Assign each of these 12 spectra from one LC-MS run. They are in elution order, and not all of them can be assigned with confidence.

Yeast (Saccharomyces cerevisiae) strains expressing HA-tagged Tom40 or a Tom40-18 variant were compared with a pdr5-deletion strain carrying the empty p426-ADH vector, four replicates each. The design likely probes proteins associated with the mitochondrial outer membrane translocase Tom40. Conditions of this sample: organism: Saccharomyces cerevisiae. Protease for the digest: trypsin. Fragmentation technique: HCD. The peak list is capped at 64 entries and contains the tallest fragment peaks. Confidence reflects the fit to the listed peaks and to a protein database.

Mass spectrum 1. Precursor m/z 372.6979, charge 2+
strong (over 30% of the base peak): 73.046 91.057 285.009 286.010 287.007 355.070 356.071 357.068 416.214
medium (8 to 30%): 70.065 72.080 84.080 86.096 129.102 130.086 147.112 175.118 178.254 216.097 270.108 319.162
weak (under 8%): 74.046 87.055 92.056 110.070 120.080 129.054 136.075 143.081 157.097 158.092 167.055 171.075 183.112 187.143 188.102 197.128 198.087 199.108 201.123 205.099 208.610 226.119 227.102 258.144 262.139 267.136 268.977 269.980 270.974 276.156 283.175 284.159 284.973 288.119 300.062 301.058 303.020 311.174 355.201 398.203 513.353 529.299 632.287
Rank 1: NTIPGDK
P(correct): 95%
Chemical formula: C31H53N9O12; Calculated monoisotopic mass: 743.3814 Da; Precursor error: -0.2 ppm; Explained intensity: 23%; Bond coverage: 5 of 6; Measured neutral mass: 743.381 Da
Peak identities: immonium P (70.065); immonium K-NH3 (84.080); immonium L/I (86.096); a1 (87.055); y1-H2O (129.102); y1-NH3 (130.086); y1 (147.112); a2 (188.102); b2-H2O (198.087); y4^2 (208.610); b2 (216.097); y2 (262.139); b3-H2O (311.174); y3 (319.162); y4-H2O (398.203); y4 (416.214); y5 (529.299)

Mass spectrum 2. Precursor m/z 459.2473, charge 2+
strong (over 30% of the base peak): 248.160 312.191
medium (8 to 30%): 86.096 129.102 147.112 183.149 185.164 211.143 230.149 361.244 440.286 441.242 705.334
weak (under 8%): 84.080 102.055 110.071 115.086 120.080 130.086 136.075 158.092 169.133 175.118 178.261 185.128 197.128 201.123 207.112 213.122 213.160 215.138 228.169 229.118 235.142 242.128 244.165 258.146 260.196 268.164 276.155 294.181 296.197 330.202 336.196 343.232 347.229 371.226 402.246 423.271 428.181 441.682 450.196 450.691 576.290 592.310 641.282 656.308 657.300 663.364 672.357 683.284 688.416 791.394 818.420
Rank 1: VIEC[+71.0371]NIR
P(correct): 90%
Measured neutral mass: 916.480 Da
Peak identities: immonium L/I (86.096); immonium E (102.055); y1-NH3 (158.092); y1 (175.118); a2 (185.164); b2 (213.160); y3 (402.246); y4 (576.290); y5 (705.334); y6 (818.420)

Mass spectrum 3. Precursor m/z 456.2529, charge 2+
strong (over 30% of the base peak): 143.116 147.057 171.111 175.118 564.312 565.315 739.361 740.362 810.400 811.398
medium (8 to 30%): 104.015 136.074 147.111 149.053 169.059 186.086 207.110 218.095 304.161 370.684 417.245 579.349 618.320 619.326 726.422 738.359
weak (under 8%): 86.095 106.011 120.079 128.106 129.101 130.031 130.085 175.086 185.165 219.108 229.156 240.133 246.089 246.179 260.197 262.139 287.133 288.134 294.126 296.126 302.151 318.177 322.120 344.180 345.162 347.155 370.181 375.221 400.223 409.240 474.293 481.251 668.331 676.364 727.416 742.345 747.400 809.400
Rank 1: GQFAVYVK
P(correct): 90%
Chemical formula: C44H66N10O11; Calculated monoisotopic mass: 910.4913 Da; Precursor error: -0.0 ppm; Explained intensity: 11%; Bond coverage: 5 of 7; Measured neutral mass: 910.491 Da
Peak identities: immonium F (120.079); y1-H2O (129.101); y1-NH3 (130.085); immonium Y (136.074); y1 (147.111); b2-NH3 (169.059); b2 (186.086); y2-NH3 (229.156); y2 (246.179); y3 (409.240); y5 (579.349)

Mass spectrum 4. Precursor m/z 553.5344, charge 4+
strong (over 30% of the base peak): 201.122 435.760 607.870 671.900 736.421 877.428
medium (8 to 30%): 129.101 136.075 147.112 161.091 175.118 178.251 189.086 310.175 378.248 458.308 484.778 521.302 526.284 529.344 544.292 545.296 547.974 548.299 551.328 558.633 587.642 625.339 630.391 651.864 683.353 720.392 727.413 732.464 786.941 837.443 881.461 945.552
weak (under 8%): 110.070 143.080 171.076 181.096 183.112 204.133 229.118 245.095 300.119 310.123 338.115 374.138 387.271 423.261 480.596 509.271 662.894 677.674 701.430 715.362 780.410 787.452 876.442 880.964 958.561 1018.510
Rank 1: YC[+71.0371]ISPHHGFLDDRLPLTR
P(correct): 90%
Measured neutral mass: 2210.108 Da
Peak identities: immonium H (110.070); immonium Y (136.075); y1 (175.118); a2 (310.123); b2 (338.115); y6^2 (378.248); y7^2 (435.760); y12^3 (480.596); y13^3 (526.284); y14^3 (558.633); y15^3 (587.642); y16^3 (625.339); y11^2 (651.864); y17^3 (683.353); y12^2 (720.392); y13-NH3^2 (780.410); y14^2 (837.443); y15^2 (880.964); y15^2 M+1 (881.461)

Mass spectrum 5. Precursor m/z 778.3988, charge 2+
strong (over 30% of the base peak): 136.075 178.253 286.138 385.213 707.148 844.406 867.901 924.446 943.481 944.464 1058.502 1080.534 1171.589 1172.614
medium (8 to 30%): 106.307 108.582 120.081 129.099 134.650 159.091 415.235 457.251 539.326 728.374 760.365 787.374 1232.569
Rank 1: GDLVLDVGC[+71.0371]GVGGPAR
P(correct): 90%
Measured neutral mass: 1554.783 Da
Peak identities: b3 (286.138); b4 (385.213); y5 (457.251); y8 (787.374); y9 (844.406); y10 (943.481); y11 (1058.502); y12 (1171.589)

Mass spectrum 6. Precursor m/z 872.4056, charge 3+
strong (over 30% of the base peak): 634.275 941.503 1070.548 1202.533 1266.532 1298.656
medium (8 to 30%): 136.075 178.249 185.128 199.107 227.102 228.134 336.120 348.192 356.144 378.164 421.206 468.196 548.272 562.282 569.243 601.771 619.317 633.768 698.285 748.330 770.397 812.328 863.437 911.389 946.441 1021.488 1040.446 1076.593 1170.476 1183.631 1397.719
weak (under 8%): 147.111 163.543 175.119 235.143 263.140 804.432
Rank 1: YDGIVLATMGAGSLPEEVNETC[+71.0371]M[+15.9949]K
P(correct): 90%
Measured neutral mass: 2614.195 Da
Peak identities: immonium Y (136.075); y1 (147.111); b3 (336.120); internal-PEE (356.144); y3 (468.196); b5 (548.272); y4 (569.243); y10-CH4SO^2 (601.771); y10^2 (633.768); y10^2 M+1 (634.275); y5 (698.285); y6-CH4SO (748.330); y6 (812.328); y7 (911.389); b10 (1021.488); y8 (1040.446); y10-CH4SO (1202.533); y10 (1266.532)

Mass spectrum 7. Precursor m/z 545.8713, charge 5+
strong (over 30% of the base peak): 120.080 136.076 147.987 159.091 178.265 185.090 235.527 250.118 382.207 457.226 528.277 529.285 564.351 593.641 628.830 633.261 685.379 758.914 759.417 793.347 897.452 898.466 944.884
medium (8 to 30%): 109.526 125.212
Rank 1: FDNQQWINYFLHTGHLHIEGQK
P(correct): 60%
Measured neutral mass: 2724.320 Da
Peak identities: immonium F (120.080); immonium Y (136.076); immonium W (159.091); y11^2 (628.830); b5 (633.261); y12^2 (685.379); y13^2 (758.914); y13^2 M+1 (759.417); y15^2 (897.452)

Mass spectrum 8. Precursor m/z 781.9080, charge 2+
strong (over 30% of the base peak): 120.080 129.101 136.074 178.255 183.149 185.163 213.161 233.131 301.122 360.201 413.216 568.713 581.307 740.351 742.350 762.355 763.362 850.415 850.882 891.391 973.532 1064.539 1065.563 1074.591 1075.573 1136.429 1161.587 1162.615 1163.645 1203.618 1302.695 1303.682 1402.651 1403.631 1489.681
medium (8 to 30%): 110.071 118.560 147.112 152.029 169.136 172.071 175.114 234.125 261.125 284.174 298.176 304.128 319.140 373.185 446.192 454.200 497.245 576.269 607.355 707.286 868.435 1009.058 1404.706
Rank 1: M(+15.99)LVETELLNELSR
P(correct): 90%
Chemical formula: C66H115N17O24S; Calculated monoisotopic mass: 1561.8022 Da; Precursor error: -0.5 ppm; Explained intensity: 15%; Bond coverage: 4 of 12; Measured neutral mass: 1561.801 Da
Peak identities: a2 (233.131); b2 (261.125); b3 (360.201); y8 (973.532); y9 (1074.591); y10 (1203.618); y11 (1302.695)

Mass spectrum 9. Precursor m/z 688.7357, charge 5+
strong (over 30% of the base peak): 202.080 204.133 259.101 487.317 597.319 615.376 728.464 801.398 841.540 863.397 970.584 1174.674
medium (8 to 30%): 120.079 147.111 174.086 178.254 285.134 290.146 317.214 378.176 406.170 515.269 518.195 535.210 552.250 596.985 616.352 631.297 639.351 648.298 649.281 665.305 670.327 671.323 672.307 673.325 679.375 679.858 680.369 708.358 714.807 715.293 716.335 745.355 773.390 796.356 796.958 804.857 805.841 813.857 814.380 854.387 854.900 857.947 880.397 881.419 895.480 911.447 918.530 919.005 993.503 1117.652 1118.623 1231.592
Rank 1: FHTENADDQDRVPTVIGEAITHINTLFDDR
P(correct): 90%
Chemical formula: C148H227N43O52; Calculated monoisotopic mass: 3438.6440 Da; Precursor error: -0.6 ppm; Explained intensity: 25%; Bond coverage: 10 of 29; Measured neutral mass: 3438.642 Da
Peak identities: immonium F (120.079); b2 (285.134); y2 (290.146); y4-NH3 (535.210); y4 (552.250); y5-NH3 (648.298); y12^2 (708.358); b12^2 (714.807); y14^2 (801.398); b14-H2O^2 (804.857); b14^2 (813.857); b15-H2O^2 (854.387); y15^2 (857.947); b15^2 (863.397); y8 (993.503); y10 (1231.592)

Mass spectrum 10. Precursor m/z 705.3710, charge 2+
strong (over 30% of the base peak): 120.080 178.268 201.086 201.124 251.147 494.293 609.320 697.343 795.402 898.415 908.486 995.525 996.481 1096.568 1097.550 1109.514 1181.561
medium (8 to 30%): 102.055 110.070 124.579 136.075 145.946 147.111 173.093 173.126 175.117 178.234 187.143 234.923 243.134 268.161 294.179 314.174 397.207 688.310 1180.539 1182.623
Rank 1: EAITSLWDSIFK
P(correct): 99%
Chemical formula: C66H100N14O20; Calculated monoisotopic mass: 1408.7238 Da; Precursor error: +2.6 ppm; Explained intensity: 52%; Bond coverage: 9 of 11; Measured neutral mass: 1408.727 Da
Peak identities: a1 (102.055); immonium F (120.080); y1 (147.111); a2 (173.093); b2 (201.086); internal-SL (201.124); y2 (294.179); b3 (314.174); b4-H2O (397.207); y4 (494.293); y5 (609.320); y6 (795.402); b8-H2O (898.415); y7 (908.486); y8 (995.525); y9 (1096.568)

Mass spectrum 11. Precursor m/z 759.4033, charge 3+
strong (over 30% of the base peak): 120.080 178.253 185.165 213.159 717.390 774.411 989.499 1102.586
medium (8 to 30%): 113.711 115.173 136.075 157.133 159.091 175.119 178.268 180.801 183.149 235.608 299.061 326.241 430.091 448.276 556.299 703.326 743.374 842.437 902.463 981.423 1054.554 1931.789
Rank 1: VLLDDLTAWFISQGSENVIR
P(correct): 90%
Chemical formula: C103H162N26O32; Calculated monoisotopic mass: 2275.1848 Da; Precursor error: +1.4 ppm; Explained intensity: 54%; Bond coverage: 9 of 19; Measured neutral mass: 2275.188 Da
Peak identities: immonium F (120.080); immonium W (159.091); y1 (175.119); a2 (185.165); b2 (213.159); b3 (326.241); b5 (556.299); y6 (717.390); y7 (774.411); y8 (902.463); y9 (989.499); y10 (1102.586)

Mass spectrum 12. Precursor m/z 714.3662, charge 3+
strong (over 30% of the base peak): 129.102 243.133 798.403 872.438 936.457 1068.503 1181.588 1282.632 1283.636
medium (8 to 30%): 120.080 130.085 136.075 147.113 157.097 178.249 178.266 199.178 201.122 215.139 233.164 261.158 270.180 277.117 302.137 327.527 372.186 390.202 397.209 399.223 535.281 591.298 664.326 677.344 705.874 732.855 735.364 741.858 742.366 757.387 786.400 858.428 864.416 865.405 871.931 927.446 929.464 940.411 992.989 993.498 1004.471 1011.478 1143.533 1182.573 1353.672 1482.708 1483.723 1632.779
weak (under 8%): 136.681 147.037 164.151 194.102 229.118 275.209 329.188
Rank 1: GVIEFLEATLGFEAEEMKK
P(correct): 99%
Chemical formula: C97H153N21O31S; Calculated monoisotopic mass: 2140.0762 Da; Precursor error: +0.3 ppm; Explained intensity: 72%; Bond coverage: 16 of 18; Measured neutral mass: 2140.077 Da
Peak identities: immonium F (120.080); a2 (129.102); y1-NH3 (130.085); y1 (147.113); b2 (157.097); internal-TL (215.139); internal-FL-CO (233.164); internal-IE (243.133); internal-FL (261.158); b3 (270.180); y2 (275.209); internal-EF (277.117); internal-IEF (390.202); b4 (399.223); y4 (535.281); y10^2 (591.298); y5 (664.326); y12^2 (677.344); y13-H2O^2 (732.855); y6 (735.364); y13^2 (741.858); y13^2 M+1 (742.366); y14^2 (798.403); y7 (864.416); y15^2 (871.931); y16-H2O^2 (927.446); y16^2 (936.457); y17^2 (992.989); y17^2 M+1 (993.498); y8 (1011.478); y9 (1068.503); y10 (1181.588); y11 (1282.632); y11 M+1 (1283.636); y12 (1353.672); y13 (1482.708); y13 M+1 (1483.723)